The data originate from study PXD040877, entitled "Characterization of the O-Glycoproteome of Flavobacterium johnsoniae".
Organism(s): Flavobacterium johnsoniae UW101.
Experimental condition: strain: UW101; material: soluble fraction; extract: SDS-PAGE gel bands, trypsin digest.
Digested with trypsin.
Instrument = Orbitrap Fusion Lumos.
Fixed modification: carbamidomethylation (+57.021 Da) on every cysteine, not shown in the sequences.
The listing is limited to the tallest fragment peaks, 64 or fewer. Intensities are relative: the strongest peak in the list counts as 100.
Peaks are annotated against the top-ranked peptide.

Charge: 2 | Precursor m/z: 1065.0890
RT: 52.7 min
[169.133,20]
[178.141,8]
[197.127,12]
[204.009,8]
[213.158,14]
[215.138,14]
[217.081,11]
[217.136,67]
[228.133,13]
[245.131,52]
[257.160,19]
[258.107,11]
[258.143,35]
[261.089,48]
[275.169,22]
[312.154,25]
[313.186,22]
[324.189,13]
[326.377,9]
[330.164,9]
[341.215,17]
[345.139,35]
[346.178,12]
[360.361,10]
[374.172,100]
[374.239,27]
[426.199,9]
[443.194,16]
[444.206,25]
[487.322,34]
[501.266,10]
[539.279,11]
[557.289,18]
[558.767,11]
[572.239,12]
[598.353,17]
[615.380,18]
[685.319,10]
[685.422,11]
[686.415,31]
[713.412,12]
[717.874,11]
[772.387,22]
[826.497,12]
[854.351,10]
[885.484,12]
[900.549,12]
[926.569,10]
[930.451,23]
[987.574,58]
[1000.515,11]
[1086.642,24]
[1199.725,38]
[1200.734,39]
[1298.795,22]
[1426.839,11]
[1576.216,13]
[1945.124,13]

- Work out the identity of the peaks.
  - y2 +QK, 275.169
- y3 +V, 374.239
- y4 +L, 487.322
- y5 +Q, 615.380
- y6 +A, 686.415
- y8 +TL, 900.549
- y9 +S, 987.574
- y10 +V, 1086.642
- y11 +L, 1199.725
- y12 +V, 1298.795
- y13 +Q, 1426.839
- b2 +IM, 245.131
- b3 +E, 374.172
- b8, 930.451
- y2-H2O, 257.160
- y2-NH3, 258.143
- y5-NH3, 598.353
- b6-H2O, 685.319
- a2, 217.136
- a3, 346.178
- int TL-H2O, 197.127
- int VL, 213.158
- int TL, 215.138
- int SE, 217.081
- int QV, 228.133
- int EQ, 258.107
- int ME, 261.089
- int EIS-H2O, 312.154
- int LAQ, 313.186
- int EIS, 330.164
- int QVL, 341.215
- int SEQ, 345.139
- int SEQV, 444.206
- y11 M+1, 1200.734

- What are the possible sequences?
  IMEISEQVLVSTLAQLVQK
Conf.: 0.99
Other possibilities: none in contention

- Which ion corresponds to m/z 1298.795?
  The peak at m/z 1298.795 is y12: the last 12 residues (VLVSTLAQLVQK), charge 1+.

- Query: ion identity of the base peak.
  Peak at m/z 374.172, assigned b3: the first 3 residues (IME), charge 1+.